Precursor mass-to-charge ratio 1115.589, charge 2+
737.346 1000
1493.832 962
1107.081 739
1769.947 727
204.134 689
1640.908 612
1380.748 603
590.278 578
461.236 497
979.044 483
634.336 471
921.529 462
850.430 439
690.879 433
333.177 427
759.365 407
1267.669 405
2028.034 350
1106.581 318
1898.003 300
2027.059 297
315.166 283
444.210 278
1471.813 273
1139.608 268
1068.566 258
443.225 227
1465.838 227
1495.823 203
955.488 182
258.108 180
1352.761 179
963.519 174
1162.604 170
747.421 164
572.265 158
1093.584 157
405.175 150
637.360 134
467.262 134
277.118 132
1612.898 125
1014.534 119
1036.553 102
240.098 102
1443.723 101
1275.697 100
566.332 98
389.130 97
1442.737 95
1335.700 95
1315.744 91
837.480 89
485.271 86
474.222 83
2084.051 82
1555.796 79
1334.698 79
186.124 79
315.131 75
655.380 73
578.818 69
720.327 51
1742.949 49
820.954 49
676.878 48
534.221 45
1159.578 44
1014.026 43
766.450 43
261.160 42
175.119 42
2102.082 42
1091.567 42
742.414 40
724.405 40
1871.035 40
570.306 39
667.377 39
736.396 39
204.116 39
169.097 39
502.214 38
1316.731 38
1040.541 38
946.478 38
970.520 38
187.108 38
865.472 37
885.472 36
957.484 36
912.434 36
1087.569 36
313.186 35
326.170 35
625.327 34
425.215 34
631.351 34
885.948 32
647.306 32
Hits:
- TGDDITRPVLAQIIFEQEGK [0.99]
Formula: C98H160N26O33; Monoisotopic mass: 2229.1641 Da; Share of listed intensity explained: 84%; Cleavages seen: 16 of 19; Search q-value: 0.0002; Order taken from the database: T1-G2, T6-R7, P8-V9
Annotated peaks: 186.124 y2-H2O; 187.108 y2-NH3; 204.134 y2; 240.098 int(EQ-H2O); 258.108 int(EQ); 261.160 int(IF); 277.118 int(FE); 313.186 int(LAQ); 315.131 int(QEG); 315.166 y3-H2O; 333.177 y3; 389.130 b4; 405.175 int(FEQ); 443.225 y4-H2O; 444.210 y4-NH3; 461.236 y4; 474.222 a5; 502.214 b5; 534.221 int(FEQE); 570.306 b11++; 572.265 y5-H2O; 590.278 y5; 625.327 b12-H2O++; 634.336 b12++; 690.879 b13++; 720.327 y6-NH3; 737.346 y6; 747.421 b14++; 759.365 b7; 820.954 b15++; 850.430 y7; 885.472 b16++; 921.529 y16++; 946.478 y8-NH3; 955.488 b9; 963.519 y8; 970.520 y17-NH3++; 979.044 y17++; 1014.026 b18++; 1036.553 y18++; 1068.566 b10; 1091.567 y9; 1106.581 precursor-H2O++; 1107.081 precursor-NH3++; 1139.608 b11; 1162.604 y10; 1267.669 b12; 1275.697 y11; 1352.761 a13; 1380.748 b13; 1465.838 a14; 1471.813 y13; 1493.832 b14; 1612.898 a15; 1640.908 b15; 1769.947 b16; 1898.003 b17; 2027.059 b18; 2084.051 b19

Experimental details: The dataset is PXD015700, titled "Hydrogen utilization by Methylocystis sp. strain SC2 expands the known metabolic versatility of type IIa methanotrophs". Sample origin: Methylocystis hydrogenophila. Sample details: strain: SC2; material: cells. Protease for the digest: trypsin. Acquisition instrument: Q Exactive.